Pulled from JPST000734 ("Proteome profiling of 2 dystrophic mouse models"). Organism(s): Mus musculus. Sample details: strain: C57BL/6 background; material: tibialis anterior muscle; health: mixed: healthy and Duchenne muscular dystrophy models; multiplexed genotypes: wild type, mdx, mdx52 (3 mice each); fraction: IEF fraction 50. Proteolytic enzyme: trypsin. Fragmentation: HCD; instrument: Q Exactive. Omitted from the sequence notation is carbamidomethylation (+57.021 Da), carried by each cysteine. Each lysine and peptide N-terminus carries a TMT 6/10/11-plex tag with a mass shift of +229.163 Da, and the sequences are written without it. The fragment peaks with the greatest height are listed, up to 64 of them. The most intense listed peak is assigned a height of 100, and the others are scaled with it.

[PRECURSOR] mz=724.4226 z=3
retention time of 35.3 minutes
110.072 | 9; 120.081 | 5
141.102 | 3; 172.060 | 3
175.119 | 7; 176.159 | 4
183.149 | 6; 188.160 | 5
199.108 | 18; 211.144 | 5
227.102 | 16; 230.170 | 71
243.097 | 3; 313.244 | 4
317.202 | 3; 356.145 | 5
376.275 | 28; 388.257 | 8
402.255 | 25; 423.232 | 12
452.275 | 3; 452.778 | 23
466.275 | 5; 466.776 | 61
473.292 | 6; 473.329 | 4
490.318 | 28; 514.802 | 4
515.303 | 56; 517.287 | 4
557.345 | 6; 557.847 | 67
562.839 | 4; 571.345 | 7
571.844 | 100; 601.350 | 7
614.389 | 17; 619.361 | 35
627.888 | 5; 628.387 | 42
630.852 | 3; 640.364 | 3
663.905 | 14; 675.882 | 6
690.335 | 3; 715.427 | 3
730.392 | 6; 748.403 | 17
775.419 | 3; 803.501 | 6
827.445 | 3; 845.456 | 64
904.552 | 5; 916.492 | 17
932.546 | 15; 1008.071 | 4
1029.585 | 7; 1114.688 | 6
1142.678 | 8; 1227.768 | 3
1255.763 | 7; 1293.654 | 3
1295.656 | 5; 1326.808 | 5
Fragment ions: 376.275 [y1+ +K], 490.318 [y2+ +N], 619.361 [y3+ +E], 748.403 [y4+ +E], 845.456 [y5+ +P], 423.232 [y5++], 916.492 [y6+ +A], 317.202 [b1+ +S], 803.501 [b3+ +KE], 402.255 [b3++], 932.546 [b4+ +E], 466.776 [b4++], 515.303 [b5++ +P], 1142.678 [b6+ +L], 571.844 [b6++], 1255.763 [b7+ +L], 628.387 [b7++], 1326.808 [b8+ +A], 663.905 [b8++], 473.292 [y2-NH3+], 601.350 [y3-H2O+], 730.392 [y4-H2O+], 827.445 [y5-H2O+], 675.882 [y10-H2O++], 562.839 [b6-H2O++], 904.552 [a4+], 1114.688 [a6+], 1227.768 [a7+], 183.149 [int(PL-CO)], 199.108 [int(EP-CO)], 211.144 [int(PL)], 227.102 [int(EP)], 356.145 [int(EEP)], 230.170 [whole tag]
Likeliest peptide: SKEEPLLAPEENK (confidence 99%)
Modified residues: only the fixed ones
Chemical formula: C88[13C]12H166N19[15N]3O30
Share of listed intensity explained: 75%
Backbone bonds with an ion: 11 of 12
Protein match: Protein phosphatase 1 regulatory subunit 3A (Ppp1r3a, Q99MR9)
Position in protein: 263-275
Taxon: Mus musculus